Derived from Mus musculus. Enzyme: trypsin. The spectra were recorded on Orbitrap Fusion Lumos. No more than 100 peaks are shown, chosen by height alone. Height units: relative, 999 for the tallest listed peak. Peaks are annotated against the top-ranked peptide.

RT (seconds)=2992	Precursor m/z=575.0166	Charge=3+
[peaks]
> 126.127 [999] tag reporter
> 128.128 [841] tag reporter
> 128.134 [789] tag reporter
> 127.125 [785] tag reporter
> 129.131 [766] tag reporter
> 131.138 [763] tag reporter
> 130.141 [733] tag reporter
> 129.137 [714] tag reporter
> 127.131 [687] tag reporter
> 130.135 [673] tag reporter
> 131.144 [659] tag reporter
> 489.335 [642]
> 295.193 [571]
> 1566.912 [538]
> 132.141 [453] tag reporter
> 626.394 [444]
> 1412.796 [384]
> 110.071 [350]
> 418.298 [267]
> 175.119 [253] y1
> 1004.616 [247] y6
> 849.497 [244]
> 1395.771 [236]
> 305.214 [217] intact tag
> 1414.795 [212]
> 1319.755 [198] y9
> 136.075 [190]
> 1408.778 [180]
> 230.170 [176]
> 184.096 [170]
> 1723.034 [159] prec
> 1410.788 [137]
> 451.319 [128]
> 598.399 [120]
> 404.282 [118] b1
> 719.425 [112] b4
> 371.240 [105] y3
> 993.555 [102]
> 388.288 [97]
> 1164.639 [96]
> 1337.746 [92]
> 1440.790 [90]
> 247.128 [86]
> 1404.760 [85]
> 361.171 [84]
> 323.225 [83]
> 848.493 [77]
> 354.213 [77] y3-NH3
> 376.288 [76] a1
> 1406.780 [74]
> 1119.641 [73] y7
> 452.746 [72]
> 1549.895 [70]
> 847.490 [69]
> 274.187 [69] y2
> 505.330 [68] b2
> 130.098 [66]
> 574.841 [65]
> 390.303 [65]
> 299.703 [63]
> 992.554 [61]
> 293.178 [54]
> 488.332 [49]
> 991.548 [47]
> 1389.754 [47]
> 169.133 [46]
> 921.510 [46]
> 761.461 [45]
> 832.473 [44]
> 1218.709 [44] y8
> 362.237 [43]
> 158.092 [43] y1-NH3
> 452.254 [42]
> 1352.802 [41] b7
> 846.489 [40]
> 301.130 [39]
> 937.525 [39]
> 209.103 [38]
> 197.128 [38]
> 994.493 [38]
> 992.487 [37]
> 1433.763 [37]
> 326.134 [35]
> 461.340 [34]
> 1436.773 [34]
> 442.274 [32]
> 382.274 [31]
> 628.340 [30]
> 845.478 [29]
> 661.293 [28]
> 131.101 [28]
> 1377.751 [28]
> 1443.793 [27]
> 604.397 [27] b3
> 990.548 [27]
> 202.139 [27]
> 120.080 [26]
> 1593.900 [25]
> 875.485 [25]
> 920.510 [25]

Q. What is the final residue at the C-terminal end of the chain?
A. R, that is, arginine.

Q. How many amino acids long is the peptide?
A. 10 residues in total.

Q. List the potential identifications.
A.
1) (tmtpro)-VTVDSNK(tmtpro)PVR - very strong

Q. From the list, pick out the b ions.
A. b1, b2, b3, b4 and b7.

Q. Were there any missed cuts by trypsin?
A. No, none.

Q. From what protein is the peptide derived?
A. STE20-like serine/threonine-protein kinase (Slk, O54988), residues 292 to 301.